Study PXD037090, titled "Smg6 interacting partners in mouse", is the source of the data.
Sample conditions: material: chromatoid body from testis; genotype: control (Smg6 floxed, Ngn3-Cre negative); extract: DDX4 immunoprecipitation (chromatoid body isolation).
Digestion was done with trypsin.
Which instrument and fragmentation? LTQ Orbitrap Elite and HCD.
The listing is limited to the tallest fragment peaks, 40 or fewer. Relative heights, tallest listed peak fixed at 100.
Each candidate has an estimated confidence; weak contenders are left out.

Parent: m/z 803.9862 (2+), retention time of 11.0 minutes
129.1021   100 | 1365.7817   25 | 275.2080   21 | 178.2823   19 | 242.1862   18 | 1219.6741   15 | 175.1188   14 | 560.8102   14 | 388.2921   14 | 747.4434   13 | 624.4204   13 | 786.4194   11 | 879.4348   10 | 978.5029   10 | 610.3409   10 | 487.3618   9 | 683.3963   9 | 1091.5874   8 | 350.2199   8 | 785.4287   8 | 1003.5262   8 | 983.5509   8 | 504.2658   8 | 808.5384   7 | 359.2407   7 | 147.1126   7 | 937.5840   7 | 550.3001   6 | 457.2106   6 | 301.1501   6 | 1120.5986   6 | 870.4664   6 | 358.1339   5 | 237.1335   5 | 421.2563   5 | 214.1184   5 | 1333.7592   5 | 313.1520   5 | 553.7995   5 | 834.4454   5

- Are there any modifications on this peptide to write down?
  The answer is no.

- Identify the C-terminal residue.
  Lysine, written K.

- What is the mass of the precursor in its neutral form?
  Result 1605.958 Da; calc: (m/z − 1.00728) × 2.

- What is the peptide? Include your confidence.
  LKGSGNLEAIHVIKK
Probability: 99%

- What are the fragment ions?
  147.11 = y1, 275.21 = y2, 388.29 = y3, 487.36 = y4, 624.42 = y5, 808.54 = y7, 937.58 = y8, 1365.78 = y13, 683.40 = y13^2, 747.44 = y14^2, 242.19 = b2, 870.47 = b9, 983.55 = b10, 1120.60 = b11, 560.81 = b11^2, 1219.67 = b12, 610.34 = b12^2, 129.10 = y1-H2O, 237.13 = internal HV, 350.22 = internal IHV, 421.26 = internal AIHV

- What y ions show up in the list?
  y1, y2, y3, y4, y5, y7, y8, y13 and y14.